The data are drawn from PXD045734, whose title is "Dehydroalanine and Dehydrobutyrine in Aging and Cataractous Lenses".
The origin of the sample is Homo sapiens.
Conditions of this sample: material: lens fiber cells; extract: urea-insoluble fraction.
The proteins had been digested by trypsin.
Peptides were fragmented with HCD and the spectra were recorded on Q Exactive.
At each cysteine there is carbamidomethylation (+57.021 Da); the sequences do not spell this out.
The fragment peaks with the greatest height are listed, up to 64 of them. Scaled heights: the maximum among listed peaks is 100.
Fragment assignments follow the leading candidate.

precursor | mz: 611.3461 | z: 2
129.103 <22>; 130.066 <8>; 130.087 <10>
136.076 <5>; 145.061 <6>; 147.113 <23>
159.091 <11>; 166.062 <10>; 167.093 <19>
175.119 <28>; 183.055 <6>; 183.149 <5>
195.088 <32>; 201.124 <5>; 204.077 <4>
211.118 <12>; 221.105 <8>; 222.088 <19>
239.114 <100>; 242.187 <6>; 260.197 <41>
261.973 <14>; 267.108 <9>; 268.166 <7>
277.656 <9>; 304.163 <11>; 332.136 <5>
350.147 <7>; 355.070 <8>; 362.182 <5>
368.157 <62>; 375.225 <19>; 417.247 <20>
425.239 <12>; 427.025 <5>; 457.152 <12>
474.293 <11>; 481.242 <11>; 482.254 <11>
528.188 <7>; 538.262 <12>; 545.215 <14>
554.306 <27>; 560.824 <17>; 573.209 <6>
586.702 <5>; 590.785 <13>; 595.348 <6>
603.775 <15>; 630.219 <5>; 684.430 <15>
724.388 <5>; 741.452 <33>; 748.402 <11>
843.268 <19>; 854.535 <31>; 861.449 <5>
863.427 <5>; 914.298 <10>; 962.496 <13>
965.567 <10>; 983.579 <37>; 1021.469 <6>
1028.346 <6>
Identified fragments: {"y1": 147.113, "y2": 260.197, "y3": 375.225, "y4": 474.293, "y6": 684.430, "y7": 741.452, "y8": 854.535, "y9": 983.579, "y10^2": 560.824, "b2": 239.114, "b3": 368.157, "b4": 481.242, "b5": 538.262, "b7": 748.402, "b9": 962.496, "y1-H2O": 129.103, "y1-NH3": 130.087, "y2-H2O": 242.187, "y9-H2O": 965.567, "b2-H2O": 221.105, "b3-H2O": 350.147, "a2": 211.118, "internal HE": 267.108, "internal LGP": 268.166, "internal PLVD": 425.239}
Proposed sequence: THELGPLVDLK
Estimated confidence: 99%
Close rivals: n/a
Protein: Neuronal cell adhesion molecule (NRCAM, Q92823); Protein positions: 995-1005; Protein's organism: Homo sapiens; Neutral mass: 1220.678 Da